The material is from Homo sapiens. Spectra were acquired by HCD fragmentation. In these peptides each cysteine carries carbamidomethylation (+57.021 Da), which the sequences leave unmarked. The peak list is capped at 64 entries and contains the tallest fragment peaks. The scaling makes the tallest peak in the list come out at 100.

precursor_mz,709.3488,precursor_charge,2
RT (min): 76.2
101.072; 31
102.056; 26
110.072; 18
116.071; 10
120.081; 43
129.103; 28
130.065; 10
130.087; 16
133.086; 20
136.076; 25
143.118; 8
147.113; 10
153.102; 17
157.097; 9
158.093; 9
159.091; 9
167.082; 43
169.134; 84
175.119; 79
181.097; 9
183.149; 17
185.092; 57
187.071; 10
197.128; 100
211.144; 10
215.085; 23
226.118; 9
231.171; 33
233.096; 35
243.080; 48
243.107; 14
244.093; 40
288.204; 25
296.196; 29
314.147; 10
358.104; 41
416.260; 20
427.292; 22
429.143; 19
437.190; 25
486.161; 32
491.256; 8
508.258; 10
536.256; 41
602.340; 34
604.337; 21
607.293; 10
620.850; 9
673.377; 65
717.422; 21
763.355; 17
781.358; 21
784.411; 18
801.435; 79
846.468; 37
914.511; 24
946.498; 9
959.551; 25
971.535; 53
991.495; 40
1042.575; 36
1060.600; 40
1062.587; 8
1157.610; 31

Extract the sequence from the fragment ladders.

At charge 2+, a precursor m/z of 709.3488 gives a neutral mass of 1416.683 Da.

y series, read from the C-terminus, starting from water plus a proton (19.018):
y1 175.119: +156.101 = R
y2 288.204: +113.085 = L/I
y3 416.260: +128.056 = Q
y4 602.340: +186.080 = W
y5 673.377: +71.037 = A
y6 801.435: +128.058 = Q
y7 914.511: +113.076 = L/I
y8 971.535: +57.024 = G
y9 1042.575: +71.040 = A
y10 1157.610: +115.035 = D
Taking the last y ion from MH+ leaves 260.08 = possibly E + M (order not shown)

Combined: (260.08 Da)DAGLQAWQLR. These steps give only the mass of each gap. Read L as L or I.

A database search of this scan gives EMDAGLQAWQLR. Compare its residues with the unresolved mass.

- EM: calculated 260.083, observed 260.08
Calculated mass 1416.682 Da; observed 1416.683 Da.

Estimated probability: 99%
Fragment ions: {"101.072": "immonium Q", "102.056": "a1", "158.093": "y1-NH3", "159.091": "immonium W", "175.119": "y1", "233.096": "a2", "243.080": "b2-H2O", "244.093": "int(DAG)", "288.204": "y2", "358.104": "b3-H2O", "416.260": "y3", "429.143": "b4-H2O", "486.161": "b5-H2O", "602.340": "y4", "673.377": "y5", "784.411": "y6-NH3", "801.435": "y6", "914.511": "y7", "971.535": "y8", "1042.575": "y9", "1157.610": "y10"}